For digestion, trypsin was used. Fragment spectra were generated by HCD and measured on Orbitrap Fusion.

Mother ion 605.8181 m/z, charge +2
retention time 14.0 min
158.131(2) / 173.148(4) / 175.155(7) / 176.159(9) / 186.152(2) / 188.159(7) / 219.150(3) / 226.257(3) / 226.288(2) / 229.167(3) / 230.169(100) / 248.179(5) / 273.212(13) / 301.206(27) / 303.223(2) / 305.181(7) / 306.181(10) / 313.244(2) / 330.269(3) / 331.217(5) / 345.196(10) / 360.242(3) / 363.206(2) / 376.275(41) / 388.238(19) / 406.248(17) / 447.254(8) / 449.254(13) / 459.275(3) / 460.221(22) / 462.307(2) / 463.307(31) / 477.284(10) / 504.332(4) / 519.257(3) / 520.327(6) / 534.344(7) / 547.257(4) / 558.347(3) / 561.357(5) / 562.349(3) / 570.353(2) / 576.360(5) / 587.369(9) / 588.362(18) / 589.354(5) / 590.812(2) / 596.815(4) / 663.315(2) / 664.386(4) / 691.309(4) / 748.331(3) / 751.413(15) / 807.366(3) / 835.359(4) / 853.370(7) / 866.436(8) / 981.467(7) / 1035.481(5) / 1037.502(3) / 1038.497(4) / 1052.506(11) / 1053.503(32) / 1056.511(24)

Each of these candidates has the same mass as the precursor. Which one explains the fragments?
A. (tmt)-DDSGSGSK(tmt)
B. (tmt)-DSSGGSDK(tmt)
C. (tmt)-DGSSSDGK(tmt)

A - (tmt)-DDSGSGSK(tmt).

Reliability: 0.99
Assignments: tag ion = 230.169; b1 = 345.196; y1 = 376.275; b2 = 460.221; y2 = 463.307; a3 = 519.257; y3 = 520.327; b3 = 547.257; y4-H2O = 589.354; prec-H2O++ = 596.815; a5 = 663.315; y5 = 664.386; b5 = 691.309; b6 = 748.331; y6 = 751.413; a7 = 807.366; b7 = 835.359; y7 = 866.436